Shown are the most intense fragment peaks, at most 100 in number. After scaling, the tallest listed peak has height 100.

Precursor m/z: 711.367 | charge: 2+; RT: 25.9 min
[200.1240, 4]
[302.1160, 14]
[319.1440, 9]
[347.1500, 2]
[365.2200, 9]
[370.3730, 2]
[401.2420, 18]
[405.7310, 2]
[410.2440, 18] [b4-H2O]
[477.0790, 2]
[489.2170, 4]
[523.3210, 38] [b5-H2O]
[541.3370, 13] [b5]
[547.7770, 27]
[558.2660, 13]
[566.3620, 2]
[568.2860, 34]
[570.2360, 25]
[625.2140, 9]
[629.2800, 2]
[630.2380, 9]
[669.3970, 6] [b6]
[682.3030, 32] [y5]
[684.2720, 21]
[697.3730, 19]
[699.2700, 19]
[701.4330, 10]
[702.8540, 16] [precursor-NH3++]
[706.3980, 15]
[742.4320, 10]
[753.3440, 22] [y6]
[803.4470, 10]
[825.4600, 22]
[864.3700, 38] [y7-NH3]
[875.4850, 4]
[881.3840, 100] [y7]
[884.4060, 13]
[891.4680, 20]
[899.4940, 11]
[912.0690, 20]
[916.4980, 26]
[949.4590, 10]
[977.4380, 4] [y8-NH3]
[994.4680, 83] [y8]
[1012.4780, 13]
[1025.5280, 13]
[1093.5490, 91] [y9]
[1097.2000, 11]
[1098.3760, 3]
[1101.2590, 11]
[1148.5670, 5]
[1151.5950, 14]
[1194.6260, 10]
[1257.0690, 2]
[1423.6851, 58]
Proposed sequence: NLTVLQAC(+57.02)NNFK
Conf.: 90%
Elemental formula: C61H100N18O19S
Monoisotopic mass: 1420.7133 Da
Share of listed intensity explained: 45%
Cleavages seen: 5 of 11
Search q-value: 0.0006
Protein: NADH dehydrogenase subunit 11 (nad11, A0A222AK80)
Position in protein: 16-27
Species: Phytophthora nicotianae
Observed mass: 1420.719 Da
Stretches of unproven order: N1-T3, C8-K12

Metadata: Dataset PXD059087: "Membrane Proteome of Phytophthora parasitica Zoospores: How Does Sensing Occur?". The biological material was derived from Phytophthora nicotianae. The study asks which membrane proteins of Phytophthora parasitica zoospores could mediate environmental sensing, and whether they are polarized between flagella and cell body. Flagella and cell bodies were separated by vortexing, enriched for membrane proteins, gel-fractionated into bands and analysed by label-free LC-MS/MS in four biological replicates per fraction. The sample: material: zoospore flagella membrane fraction; time: zoospore stage; medium: V8 liquid medium, then 2% water agar for 7 days, zoospores released in water; extract: membrane-enriched (Mem-PER), SDS-PAGE gel band in-gel tryptic digest. Enzyme: trypsin. Instrument | timsTOF Pro.